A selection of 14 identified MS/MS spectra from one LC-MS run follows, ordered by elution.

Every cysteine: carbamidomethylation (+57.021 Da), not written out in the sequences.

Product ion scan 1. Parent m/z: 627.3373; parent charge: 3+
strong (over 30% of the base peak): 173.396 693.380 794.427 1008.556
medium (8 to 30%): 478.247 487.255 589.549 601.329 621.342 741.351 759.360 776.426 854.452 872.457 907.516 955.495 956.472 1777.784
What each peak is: 478.247 b9-H2O++; 487.255 b9++; 621.342 p-H2O+++; 693.380 y7; 741.351 b7-H2O; 759.360 b7; 776.426 y8-H2O; 794.427 y8; 854.452 y16++; 872.457 b8; 907.516 y9; 955.495 b9-H2O; 956.472 b9-NH3; 1008.556 y10
Candidates:
1. ATNKEQSITITGTTSLSK [90%]
Explained intensity: 76%
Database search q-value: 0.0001
Organism: Ferrimicrobium acidiphilum

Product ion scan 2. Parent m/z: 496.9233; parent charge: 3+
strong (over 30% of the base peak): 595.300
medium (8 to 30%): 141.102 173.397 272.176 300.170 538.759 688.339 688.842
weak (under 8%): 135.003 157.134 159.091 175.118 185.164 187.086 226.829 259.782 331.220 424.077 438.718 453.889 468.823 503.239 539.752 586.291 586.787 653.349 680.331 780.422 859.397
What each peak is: 159.091 imm W; 175.118 y1; 272.176 a2; 300.170 b2; 331.220 y2; 438.718 y7++; 503.239 y8++; 538.759 y9++; 586.291 y10-H2O++; 586.787 y10-NH3++; 595.300 y10++; 859.397 y7-NH3
Candidates:
1. LWLAESTNQDRR [98%]
Explained intensity: 62%
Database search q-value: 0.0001
Organism: Ferrimicrobium acidiphilum

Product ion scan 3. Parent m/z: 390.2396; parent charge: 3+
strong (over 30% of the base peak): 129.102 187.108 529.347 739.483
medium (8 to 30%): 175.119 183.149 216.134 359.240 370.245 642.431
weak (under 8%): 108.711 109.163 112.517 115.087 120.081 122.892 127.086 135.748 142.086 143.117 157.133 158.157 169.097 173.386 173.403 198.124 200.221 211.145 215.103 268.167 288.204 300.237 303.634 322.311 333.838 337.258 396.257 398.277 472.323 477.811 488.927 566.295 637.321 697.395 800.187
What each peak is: 175.119 y1; 183.149 int. PL-CO; 187.108 a2; 198.124 int. SK-H2O; 211.145 int. PL; 215.103 b2; 216.134 int. SK; 268.167 int. PLG; 288.204 y2; 359.240 y3; 370.245 y7++; 472.323 y4; 477.811 y9++; 529.347 y5; 642.431 y6; 697.395 b7; 739.483 y7
Candidates:
1. DVSKPLGLAIR [99%]
Explained intensity: 74%
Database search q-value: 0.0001
Organism: Ferrimicrobium acidiphilum

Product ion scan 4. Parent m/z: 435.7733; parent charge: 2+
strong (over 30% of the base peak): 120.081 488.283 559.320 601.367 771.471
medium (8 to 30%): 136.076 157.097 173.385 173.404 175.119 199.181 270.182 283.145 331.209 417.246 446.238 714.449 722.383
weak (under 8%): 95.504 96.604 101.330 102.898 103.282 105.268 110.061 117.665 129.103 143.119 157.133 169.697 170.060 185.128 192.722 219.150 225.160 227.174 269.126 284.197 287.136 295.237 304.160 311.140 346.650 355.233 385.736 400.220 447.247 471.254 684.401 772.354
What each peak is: 129.103 a2; 157.097 b2; 157.133 int. LA-CO; 175.119 y1; 185.128 int. LA; 199.181 int. LL-CO; 227.174 int. LL; 270.182 b3; 284.197 int. GLL; 287.136 y2-NH3; 304.160 y2; 355.233 int. GLLA; 400.220 y3-NH3; 417.246 y3; 471.254 y4-NH3; 488.283 y4; 601.367 y5; 714.449 y6; 771.471 y7
Candidates:
1. VGLLAIER [99%]
Explained intensity: 64%
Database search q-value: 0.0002
Organism: Ferrimicrobium acidiphilum

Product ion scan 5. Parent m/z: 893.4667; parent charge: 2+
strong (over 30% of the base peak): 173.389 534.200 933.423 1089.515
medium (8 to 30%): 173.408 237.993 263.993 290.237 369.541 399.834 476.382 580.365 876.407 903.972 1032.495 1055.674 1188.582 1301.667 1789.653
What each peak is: 876.407 y8; 933.423 y9; 1032.495 y10; 1089.515 y11; 1188.582 y12; 1301.667 y13
Candidates:
1. TGAVGVLVGVGPGNACTTR [90%]
Explained intensity: 46%
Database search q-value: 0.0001
Organism: Ferrimicrobium acidiphilum

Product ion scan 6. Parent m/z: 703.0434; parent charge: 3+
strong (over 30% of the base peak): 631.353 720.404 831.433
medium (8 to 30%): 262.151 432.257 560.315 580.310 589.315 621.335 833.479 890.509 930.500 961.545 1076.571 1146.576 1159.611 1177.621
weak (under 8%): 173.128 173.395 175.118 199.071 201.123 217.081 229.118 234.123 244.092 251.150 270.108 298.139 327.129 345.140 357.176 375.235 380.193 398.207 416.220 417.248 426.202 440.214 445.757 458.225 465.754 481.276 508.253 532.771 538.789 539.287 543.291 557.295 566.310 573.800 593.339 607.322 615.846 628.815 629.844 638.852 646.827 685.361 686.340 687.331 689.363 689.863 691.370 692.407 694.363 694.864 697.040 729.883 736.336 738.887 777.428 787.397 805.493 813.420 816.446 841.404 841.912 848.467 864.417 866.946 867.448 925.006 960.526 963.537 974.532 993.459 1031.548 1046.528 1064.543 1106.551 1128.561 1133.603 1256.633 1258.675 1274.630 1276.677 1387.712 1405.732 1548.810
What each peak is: 173.128 int. TV-CO; 175.118 y1; 199.071 int. DT-H2O; 201.123 int. TV; 217.081 int. DT; 229.118 int. VE; 244.092 int. GAD; 251.150 b2; 262.151 y2; 345.140 int. GADT; 357.176 int. LGAD; 375.235 y3; 380.193 b3; 416.220 y8++; 417.248 b7++; 432.257 y4; 445.757 b8++; 465.754 y9++; 481.276 b9++; 508.253 b4; 538.789 b10++; 539.287 b10++ M+1; 543.291 y5-NH3; 560.315 y5; 580.310 b11-H2O++; 589.315 b11++; 593.339 a5; 621.335 b5; 628.815 y13-H2O++; 629.844 b12-H2O++; 631.353 y6; 638.852 b12++; 685.361 y7-NH3; 692.407 a6; 694.363 y14++; 694.864 y14++ M+1; 697.040 p-H2O+++; 720.404 b6; 729.883 b14-H2O++; 738.887 b14++; 813.420 y8-H2O; 831.433 y8; 866.946 b17++; 867.448 b17++ M+1; 890.509 b8; 930.500 y9; 961.545 b9; 1031.548 y10; 1076.571 b10; 1128.561 y11-H2O; 1146.576 y11; 1159.611 b11-H2O; 1177.621 b11; 1256.633 y13-H2O; 1258.675 b12-H2O; 1274.630 y13; 1387.712 y14; 1405.732 b13
Candidates:
1. IHEQLVLGADTVEAAQGISR [99%]
Explained intensity: 81%
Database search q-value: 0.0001
Organism: Ferrimicrobium acidiphilum

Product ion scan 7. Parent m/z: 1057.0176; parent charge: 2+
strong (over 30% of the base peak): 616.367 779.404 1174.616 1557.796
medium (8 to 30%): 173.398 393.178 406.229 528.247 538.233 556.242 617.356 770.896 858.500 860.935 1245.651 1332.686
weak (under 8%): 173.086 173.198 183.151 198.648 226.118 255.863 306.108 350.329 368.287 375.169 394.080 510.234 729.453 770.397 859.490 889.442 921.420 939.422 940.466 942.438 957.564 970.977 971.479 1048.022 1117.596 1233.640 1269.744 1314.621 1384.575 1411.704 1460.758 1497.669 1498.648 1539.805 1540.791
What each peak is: 226.118 int. PQ; 375.169 b4-H2O; 393.178 b4; 406.229 y4; 528.247 a5; 538.233 b5-H2O; 556.242 b5; 616.367 y6; 729.453 y7; 770.397 y15-H2O++; 770.896 y15-NH3++; 779.404 y15++; 858.500 y8; 860.935 y16++; 889.442 y17++; 921.420 b9-H2O; 939.422 b9; 957.564 y9; 970.977 y18++; 971.479 y18++ M+1; 1048.022 p-H2O++; 1117.596 y10; 1174.616 y11; 1245.651 y12; 1332.686 y13; 1384.575 b13; 1497.669 b14; 1557.796 y15
Candidates:
1. ATYGYPQSAGCVELPISTAK [99%]
Explained intensity: 81%
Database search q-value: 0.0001
Organism: Ferrimicrobium acidiphilum

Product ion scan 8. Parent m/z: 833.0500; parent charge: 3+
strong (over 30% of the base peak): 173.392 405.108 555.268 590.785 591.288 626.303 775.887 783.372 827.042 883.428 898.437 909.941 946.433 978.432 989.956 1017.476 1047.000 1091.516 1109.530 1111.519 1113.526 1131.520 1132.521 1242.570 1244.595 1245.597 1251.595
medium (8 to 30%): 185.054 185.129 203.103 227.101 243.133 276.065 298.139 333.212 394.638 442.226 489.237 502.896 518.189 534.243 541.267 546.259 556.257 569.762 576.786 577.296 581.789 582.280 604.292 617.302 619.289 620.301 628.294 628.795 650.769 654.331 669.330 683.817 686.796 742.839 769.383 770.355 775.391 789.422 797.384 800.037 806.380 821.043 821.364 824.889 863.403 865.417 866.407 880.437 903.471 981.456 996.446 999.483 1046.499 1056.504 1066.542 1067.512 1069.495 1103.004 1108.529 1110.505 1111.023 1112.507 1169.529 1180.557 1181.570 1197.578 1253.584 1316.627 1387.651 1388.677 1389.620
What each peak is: 546.259 b10-NH3++; 619.289 b11-H2O++; 628.294 b11++; 628.795 b11++ M+1; 669.330 y5; 683.817 b12-H2O++; 686.796 y12-NH3++; 742.839 y13-H2O++; 797.384 y6; 827.042 p-H2O+++; 863.403 b8-NH3; 880.437 b8; 898.437 y7; 978.432 b9-NH3; 999.483 y8; 1056.504 y9; 1091.516 b10-NH3; 1103.004 y20-NH3++; 1110.505 b20++; 1111.519 y20++; 1113.526 y10; 1242.570 y11
Candidates:
1. QFGPDHVVDLM[Oxidation]EGGTTQLDYMK [99%]
Explained intensity: 22%
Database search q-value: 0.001
Organism: Ferrimicrobium acidiphilum

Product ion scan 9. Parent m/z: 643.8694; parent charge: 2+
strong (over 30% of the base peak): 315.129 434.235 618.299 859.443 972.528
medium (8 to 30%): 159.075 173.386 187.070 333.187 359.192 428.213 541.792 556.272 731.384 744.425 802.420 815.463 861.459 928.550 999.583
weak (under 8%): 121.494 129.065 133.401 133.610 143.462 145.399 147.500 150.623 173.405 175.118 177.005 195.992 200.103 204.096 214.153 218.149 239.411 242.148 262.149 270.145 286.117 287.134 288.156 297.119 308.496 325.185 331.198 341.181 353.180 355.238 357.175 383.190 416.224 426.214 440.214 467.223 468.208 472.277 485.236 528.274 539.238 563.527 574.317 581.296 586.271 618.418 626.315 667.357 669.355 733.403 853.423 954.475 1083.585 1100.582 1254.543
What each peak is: 218.149 y2; 270.145 b3-H2O; 288.156 b3; 331.198 a4; 341.181 b4-H2O; 359.192 b4; 472.277 b5; 574.317 y5; 744.425 y7; 815.463 y8; 928.550 y9; 999.583 y10
Candidates:
1. SSLAIAVAENIAK [90%]
Explained intensity: 13%
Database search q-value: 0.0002
Organism: Ferrimicrobium acidiphilum

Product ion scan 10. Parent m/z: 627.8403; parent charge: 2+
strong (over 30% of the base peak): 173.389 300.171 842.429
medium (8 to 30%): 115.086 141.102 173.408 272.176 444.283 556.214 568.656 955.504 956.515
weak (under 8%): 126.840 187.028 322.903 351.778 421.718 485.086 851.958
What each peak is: 272.176 a2; 300.171 b2; 421.718 y8++; 444.283 y4; 842.429 y8; 955.504 y9; 956.515 y9 M+1
Candidates:
1. LWIPDADPSLK [90%]
Explained intensity: 65%
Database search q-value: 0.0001
Organism: Ferrimicrobium acidiphilum

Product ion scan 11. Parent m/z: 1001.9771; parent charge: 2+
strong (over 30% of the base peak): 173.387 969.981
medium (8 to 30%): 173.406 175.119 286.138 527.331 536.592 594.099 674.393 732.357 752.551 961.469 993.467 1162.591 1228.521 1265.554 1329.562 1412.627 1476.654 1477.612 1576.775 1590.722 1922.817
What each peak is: 175.119 y1; 527.331 b5; 674.393 b6; 732.357 y6; 969.981 p-CH4SO++; 993.467 p-NH3++; 1228.521 y10; 1329.562 y11; 1476.654 y12
Candidates:
1. KLGDLFTSFM[Oxidation]DEEAIDR [90%]
Explained intensity: 48%
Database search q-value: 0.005
Organism: Ferrimicrobium acidiphilum

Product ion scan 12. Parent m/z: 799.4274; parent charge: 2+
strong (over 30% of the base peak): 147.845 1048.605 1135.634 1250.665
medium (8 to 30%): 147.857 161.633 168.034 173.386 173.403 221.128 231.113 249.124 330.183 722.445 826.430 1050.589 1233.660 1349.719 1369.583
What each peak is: 221.128 a2; 231.113 b2-H2O; 249.124 b2; 330.183 b3-H2O; 722.445 y6; 1048.605 y9; 1135.634 y10; 1250.665 y11
Candidates:
1. FTVDSPTQFTLTLK [90%]
Explained intensity: 60%
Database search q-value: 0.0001
Organism: Ferrimicrobium acidiphilum

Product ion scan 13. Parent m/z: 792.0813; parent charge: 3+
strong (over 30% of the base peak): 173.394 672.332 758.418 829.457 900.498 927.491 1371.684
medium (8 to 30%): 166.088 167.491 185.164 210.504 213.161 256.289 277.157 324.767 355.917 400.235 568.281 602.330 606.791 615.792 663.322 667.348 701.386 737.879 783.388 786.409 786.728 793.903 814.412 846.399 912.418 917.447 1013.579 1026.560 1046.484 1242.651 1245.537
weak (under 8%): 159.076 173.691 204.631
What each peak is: 400.235 y4; 602.330 y6; 701.386 y7; 758.418 y8; 786.409 p-NH3+++; 829.457 y9; 846.399 b9; 900.498 y10; 917.447 b10; 1013.579 y11; 1046.484 b11
Candidates:
1. AGTVEM[Oxidation]AAVAETTLLAAGVTTAGPR [90%]
Explained intensity: 32%
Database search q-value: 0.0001
Organism: Ferrimicrobium acidiphilum

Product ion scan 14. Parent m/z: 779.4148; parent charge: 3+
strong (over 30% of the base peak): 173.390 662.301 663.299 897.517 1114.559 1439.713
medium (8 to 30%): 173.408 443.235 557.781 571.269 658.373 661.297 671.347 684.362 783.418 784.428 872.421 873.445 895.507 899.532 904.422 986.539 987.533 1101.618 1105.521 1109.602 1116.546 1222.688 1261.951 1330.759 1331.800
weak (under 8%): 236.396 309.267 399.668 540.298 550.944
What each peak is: 557.781 y9++; 671.347 b7; 784.428 b8; 897.517 b9; 904.422 y7; 1109.602 b11; 1114.559 y9; 1222.688 b12; 1439.713 y12
Candidates:
1. RSGVDGVIIPDLPIEEVGEWR [90%]
Explained intensity: 34%
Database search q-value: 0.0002
Organism: Ferrimicrobium acidiphilum

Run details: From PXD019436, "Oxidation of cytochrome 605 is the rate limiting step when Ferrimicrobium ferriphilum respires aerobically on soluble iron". This one is from Ferrimicrobium acidiphilum DSM 19497. The study asks which respiratory proteins let the acidophilic actinobacterium Ferrimicrobium acidiphilum oxidise extracellular ferrous iron, combining in situ absorbance kinetics on intact cells with genomic and proteomic analysis. For the proteome, a single cell pellet was digested and fractionated offline into 12 fractions, each analysed by LC-MS/MS. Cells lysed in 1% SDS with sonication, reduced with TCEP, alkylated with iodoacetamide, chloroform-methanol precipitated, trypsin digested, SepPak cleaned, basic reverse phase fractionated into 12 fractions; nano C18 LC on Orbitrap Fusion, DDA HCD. Sample conditions: run type: fraction series; strain: DSM 19497; material: cells; fraction: basic reverse phase fraction 10. The protease used was trypsin. Acquisition details: instrument Orbitrap Fusion, fragmentation HCD.